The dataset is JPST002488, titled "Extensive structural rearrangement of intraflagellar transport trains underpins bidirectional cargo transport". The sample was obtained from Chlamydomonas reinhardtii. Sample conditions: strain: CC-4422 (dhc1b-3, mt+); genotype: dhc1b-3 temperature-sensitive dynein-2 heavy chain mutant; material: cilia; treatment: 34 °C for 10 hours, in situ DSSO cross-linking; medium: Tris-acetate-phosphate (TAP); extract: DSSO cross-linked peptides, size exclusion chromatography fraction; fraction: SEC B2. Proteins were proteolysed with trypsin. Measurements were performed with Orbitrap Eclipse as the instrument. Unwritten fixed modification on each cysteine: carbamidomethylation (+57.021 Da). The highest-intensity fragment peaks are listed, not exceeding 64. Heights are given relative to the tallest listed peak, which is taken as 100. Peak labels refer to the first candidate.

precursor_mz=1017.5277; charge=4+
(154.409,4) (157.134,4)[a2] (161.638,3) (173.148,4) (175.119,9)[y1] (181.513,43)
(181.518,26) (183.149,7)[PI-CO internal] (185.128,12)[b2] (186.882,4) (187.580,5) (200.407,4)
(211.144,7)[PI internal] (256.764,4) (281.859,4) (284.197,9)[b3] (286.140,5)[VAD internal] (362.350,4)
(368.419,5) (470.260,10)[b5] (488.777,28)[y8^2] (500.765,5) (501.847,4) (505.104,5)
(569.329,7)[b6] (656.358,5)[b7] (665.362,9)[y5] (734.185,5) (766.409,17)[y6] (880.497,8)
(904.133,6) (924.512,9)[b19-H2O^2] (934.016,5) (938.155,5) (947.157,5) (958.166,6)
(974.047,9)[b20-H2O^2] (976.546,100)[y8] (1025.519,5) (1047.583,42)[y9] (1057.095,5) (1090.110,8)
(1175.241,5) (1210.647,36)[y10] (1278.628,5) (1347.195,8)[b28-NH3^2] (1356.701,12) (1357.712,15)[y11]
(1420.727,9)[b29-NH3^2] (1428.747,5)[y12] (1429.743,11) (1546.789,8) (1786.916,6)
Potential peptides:
1. LAVADVSGLTGIRPTVDVTVNVDGSSDAFYAPITTEFLR, 90%
Precursor error: -2.0 ppm
Explained intensity: 61%
Cleavages seen: 13 of 38
Protein: Fibrocystin-L (CHLRE_07g340450v5, A0A2K3DKH4)
Protein positions: 852-890
Organism: Chlamydomonas reinhardtii
Order taken from the database: L1-A2, A4-D5, G8-D27, P32-I33, T35-L38